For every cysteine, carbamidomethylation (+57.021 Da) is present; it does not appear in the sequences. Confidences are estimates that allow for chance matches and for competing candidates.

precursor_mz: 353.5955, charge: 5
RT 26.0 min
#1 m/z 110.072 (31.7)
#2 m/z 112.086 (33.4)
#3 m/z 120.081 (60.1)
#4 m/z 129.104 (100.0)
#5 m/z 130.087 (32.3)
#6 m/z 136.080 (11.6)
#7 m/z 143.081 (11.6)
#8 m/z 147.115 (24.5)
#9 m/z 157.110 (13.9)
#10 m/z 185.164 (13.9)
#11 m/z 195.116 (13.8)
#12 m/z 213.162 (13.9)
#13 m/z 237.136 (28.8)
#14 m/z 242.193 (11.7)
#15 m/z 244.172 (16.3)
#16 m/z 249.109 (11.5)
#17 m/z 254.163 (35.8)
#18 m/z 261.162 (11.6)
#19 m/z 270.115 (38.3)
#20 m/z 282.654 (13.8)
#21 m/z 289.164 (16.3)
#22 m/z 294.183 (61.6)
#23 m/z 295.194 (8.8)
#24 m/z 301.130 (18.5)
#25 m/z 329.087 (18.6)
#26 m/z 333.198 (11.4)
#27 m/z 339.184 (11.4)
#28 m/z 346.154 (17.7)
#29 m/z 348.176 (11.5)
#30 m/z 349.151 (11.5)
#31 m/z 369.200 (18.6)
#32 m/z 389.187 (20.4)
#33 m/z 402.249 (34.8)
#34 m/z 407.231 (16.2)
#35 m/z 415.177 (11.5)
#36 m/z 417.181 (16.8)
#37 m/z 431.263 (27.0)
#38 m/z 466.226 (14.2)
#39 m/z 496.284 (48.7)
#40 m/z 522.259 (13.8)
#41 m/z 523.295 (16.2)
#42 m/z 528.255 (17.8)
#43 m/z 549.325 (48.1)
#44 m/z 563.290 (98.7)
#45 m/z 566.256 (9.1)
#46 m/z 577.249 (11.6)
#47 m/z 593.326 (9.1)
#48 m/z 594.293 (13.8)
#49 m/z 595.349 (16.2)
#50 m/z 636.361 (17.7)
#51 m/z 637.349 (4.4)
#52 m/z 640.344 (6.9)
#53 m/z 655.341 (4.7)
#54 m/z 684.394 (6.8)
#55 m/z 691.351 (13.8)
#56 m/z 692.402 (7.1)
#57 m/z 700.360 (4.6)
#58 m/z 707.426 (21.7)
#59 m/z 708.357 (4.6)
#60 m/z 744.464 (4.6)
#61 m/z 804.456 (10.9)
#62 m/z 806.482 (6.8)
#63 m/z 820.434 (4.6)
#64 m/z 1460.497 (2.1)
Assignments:
- y1, 147.115
- y2, 294.183
- y4, 466.226
- y5, 563.290
- y7, 804.456
- b2, 254.163
- y1-H2O, 129.104
- y1-NH3, 130.087
- b2-NH3, 237.136
- internal PGDF, 417.181
- imm H, 110.072
- imm R-NH3, 112.086
- imm F, 120.081
Leading candidate: RPDNQHVILKPGDFK 0.90
Formula: C79H126N24O22 | Theoretical neutral mass: 1762.9479 Da | Matched intensity: 42% | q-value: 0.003 | From protein: Mucin-2 (MUC2, Q02817) | Protein positions: 5109-5123 | Stretches of unproven order: R1-P2, D3-I8, L9-K10, G12-D13

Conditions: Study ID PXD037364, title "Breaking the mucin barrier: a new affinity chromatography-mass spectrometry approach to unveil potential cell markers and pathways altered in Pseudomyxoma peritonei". Species listed for the study: Homo sapiens and Trypanosoma cruzi cruzi. The proteins were cleaved with trypsin. Instrument for these spectra: TripleTOF 6600.